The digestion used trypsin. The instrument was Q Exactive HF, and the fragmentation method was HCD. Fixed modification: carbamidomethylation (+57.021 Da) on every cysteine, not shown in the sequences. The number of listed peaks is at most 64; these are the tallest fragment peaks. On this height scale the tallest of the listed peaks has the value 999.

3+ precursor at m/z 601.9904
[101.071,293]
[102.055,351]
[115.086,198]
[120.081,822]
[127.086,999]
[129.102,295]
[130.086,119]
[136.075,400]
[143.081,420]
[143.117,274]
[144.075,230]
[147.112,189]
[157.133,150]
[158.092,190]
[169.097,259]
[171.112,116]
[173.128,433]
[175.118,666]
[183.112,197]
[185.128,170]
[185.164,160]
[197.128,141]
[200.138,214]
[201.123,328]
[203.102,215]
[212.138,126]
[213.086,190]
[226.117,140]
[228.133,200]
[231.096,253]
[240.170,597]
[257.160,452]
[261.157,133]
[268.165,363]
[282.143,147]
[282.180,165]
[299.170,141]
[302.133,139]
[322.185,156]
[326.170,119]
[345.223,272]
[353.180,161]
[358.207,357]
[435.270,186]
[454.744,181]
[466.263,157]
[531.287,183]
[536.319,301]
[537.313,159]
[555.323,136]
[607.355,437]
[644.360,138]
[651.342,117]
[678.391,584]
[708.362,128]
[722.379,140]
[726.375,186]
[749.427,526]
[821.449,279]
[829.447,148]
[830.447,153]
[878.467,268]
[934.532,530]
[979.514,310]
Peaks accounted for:
120.081  imm(F)
175.118  y1
678.391  y6
749.427  y7
607.355  y5
102.055  imm(E)
979.514  y9
536.319  y4
101.071  a1
878.467  y8
200.138  a2
228.133  b2
158.092  y1-NH3
726.375  b8
435.270  y3
531.287  y10-NH3(2+)
353.180  b4-NH3
466.263  b5-NH3
322.185  y2
829.447  y17-H2O(2+)
282.143  b3-NH3
299.170  b3
302.133  internal TEA
708.362  b8-H2O
651.342  b7-H2O
Likeliest peptide: QVAALADGVTEAAATLFR, secure
Modifications: none | Formula: C79H130N22O26 | Precursor error: -1.8 ppm | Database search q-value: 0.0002 | Neutral mass: 1802.949 Da | Order not shown by the fragments: Q1-V2, A4-G8